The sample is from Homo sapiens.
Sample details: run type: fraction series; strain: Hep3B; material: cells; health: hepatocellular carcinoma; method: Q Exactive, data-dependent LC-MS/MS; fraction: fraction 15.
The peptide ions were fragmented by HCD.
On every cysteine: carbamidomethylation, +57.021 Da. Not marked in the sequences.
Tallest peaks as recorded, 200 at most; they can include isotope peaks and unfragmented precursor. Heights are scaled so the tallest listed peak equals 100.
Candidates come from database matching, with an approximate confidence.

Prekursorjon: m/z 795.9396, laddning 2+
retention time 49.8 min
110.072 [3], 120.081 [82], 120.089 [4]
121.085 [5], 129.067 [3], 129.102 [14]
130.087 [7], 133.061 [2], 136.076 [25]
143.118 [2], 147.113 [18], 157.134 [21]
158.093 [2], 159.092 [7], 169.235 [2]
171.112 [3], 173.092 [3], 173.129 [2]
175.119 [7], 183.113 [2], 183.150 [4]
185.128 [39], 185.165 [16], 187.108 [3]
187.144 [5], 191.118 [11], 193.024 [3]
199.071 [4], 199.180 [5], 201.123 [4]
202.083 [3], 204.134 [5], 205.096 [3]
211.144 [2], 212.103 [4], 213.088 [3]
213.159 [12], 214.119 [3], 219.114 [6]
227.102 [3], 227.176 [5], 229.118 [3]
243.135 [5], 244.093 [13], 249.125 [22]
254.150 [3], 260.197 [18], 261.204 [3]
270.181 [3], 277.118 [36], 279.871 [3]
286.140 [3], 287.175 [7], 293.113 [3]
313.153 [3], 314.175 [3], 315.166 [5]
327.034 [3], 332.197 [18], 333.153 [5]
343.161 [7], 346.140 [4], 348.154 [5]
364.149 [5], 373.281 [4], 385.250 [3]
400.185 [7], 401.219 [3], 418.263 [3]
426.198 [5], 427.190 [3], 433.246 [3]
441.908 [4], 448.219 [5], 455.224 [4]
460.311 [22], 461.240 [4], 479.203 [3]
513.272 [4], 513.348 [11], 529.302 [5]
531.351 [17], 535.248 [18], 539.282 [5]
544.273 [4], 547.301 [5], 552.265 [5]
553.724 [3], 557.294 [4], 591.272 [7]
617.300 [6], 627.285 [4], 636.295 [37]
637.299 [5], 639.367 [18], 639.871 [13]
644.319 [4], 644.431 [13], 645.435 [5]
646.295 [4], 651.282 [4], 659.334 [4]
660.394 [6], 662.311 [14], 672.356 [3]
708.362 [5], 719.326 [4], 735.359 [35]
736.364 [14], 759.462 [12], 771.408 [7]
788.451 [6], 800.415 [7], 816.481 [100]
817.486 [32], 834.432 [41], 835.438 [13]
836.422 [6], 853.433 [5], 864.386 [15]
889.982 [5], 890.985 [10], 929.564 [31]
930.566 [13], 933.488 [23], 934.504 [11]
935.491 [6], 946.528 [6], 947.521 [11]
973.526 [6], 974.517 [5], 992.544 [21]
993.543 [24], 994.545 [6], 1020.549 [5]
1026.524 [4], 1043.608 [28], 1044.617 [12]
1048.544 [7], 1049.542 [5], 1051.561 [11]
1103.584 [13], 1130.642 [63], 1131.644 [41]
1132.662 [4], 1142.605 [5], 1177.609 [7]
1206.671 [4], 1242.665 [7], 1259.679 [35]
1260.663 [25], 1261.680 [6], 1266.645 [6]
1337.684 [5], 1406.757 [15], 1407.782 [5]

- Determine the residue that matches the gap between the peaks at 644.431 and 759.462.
  The distance between the peaks is 115.031, which fits the residue mass of aspartate (D), 115.027.

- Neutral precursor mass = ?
  Result 1589.865 Da; calc: (m/z − 1.00728) × 2.

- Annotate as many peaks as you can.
  y1 at 147.113, y2 at 260.197, y3 at 373.281, y4 at 460.311, y5 at 531.351, y6 at 644.431, y7 at 759.462, y8 at 816.481, y9 at 929.564, y10 at 1043.608, y11 at 1130.642, y12 at 1259.679, y13 at 1406.757, b2 at 185.128, b3 at 332.197, b4 at 461.240, b6 at 662.311, y1-H2O at 129.102, y1-NH3 at 130.087, y12-NH3 at 1242.665, a2 at 157.134, a4 at 433.246, internal IG-CO at 143.118, internal IG at 171.112, internal SI-CO at 173.129, internal SI-H2O at 183.113, internal AF-CO at 191.118, internal IL-CO at 199.180, internal SI at 201.123, internal SN at 202.083, internal AF at 219.114, internal IL at 227.176, internal DL at 229.118, internal FE-CO at 249.125, internal FE at 277.118, internal IGD at 286.140, internal SNI at 315.166, internal FES-H2O at 346.140, internal AFE at 348.154, internal FES at 364.149, internal NIGD at 400.185, immonium F at 120.081, immonium F iso1 at 121.085, y6 iso1 at 645.435, y8 iso1 at 817.486, y9 iso1 at 930.566, y10 iso1 at 1044.617, y11 iso1 at 1131.644

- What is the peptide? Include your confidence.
  LAFESNIGDLASILK
Confidence: confident
Other possibilities: none found

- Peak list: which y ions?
  y1, y2, y3, y4, y5, y6, y7, y8, y9, y10, y11, y12 and y13.

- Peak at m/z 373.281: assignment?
  Ion y3 is the peak at m/z 373.281: the last 3 residues (ILK), charge 1+.

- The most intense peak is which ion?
  The ion observed at m/z 816.481 is y8. It represents the last 8 residues (GDLASILK), charge 1+.

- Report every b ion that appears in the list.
  b2, b3, b4 and b6.